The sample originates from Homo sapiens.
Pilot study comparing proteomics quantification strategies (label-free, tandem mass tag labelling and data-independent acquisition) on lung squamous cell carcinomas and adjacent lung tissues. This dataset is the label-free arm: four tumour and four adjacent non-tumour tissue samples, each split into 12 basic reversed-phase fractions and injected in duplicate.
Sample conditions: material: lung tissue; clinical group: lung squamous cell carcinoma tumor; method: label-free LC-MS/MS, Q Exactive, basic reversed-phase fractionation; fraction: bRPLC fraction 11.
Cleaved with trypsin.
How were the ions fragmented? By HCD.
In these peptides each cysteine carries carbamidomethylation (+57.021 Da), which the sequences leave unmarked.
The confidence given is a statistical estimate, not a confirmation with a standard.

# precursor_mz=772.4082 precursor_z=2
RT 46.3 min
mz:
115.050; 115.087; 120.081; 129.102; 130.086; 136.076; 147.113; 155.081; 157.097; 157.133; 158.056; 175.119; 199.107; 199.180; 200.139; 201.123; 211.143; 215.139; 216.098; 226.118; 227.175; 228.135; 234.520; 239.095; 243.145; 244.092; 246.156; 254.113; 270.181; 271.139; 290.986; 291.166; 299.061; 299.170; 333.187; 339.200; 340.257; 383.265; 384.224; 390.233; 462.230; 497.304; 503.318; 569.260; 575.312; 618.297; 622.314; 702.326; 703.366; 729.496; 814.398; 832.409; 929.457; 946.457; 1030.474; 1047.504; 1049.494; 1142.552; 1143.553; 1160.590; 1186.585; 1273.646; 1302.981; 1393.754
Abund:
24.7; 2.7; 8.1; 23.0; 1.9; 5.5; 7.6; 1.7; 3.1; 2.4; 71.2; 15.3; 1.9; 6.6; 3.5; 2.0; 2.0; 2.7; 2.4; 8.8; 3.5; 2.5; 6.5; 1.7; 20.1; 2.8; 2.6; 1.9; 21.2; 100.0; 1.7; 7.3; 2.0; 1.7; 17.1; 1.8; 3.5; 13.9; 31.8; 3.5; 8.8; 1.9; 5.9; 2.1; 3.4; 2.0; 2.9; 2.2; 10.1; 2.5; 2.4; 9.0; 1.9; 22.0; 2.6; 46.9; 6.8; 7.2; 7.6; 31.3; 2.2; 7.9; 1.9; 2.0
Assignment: [Carbamyl]-NILLTNEQLESAR - 0.99
Mods: carbamylation on the N-terminus
Elemental formula: C64H110N20O24
Share of listed intensity explained: 67%
Protein match: Sideroflexin-1 (SFXN1, Q9H9B4)
Measured neutral mass: 1542.802 Da
Annotated peaks:
158.056 → b1
175.119 → y1
199.180 → internal IL-CO
215.139 → internal LT
216.098 → internal TN
227.175 → internal IL
243.145 → a2
244.092 → internal NE
246.156 → y2
254.113 → b2-NH3
271.139 → b2
333.187 → y3
340.257 → internal ILL
384.224 → b3
462.230 → y4
497.304 → b4
575.312 → y5
703.366 → y6
814.398 → y7-H2O
832.409 → y7
946.457 → y8
1030.474 → y9-NH3
1047.504 → y9
1143.553 → y10-NH3
1160.590 → y10